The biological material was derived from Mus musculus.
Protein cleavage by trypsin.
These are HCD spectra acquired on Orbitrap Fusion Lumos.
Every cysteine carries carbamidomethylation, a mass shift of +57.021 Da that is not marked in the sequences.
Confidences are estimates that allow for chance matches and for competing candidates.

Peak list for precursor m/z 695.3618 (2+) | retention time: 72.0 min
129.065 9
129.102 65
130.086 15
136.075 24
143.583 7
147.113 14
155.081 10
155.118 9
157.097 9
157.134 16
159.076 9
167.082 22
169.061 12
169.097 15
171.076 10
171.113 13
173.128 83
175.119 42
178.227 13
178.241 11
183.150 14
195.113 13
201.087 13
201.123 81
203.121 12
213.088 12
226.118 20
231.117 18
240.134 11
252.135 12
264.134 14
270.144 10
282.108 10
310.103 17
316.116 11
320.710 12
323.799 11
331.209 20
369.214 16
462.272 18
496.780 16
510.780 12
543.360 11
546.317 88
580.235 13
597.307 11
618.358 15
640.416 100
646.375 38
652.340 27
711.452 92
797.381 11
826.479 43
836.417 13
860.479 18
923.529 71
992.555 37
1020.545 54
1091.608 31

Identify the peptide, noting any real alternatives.
1. SLVS(ph)PDAPLVGVR, firm, 99%

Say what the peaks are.
VG-CO internal: 129.10
VG internal: 157.10
AP internal: 169.10
a2: 173.13
y1: 175.12
b2: 201.12
PD internal: 213.09
y6++: 320.71
y3: 331.21
b4-H3PO4: 369.21
y9++: 462.27
y10-H3PO4++: 496.78
y5: 543.36
y11-H3PO4++: 546.32
y6: 640.42
parent-H3PO4++: 646.38
y7: 711.45
y8: 826.48
y9: 923.53
y10-H3PO4: 992.56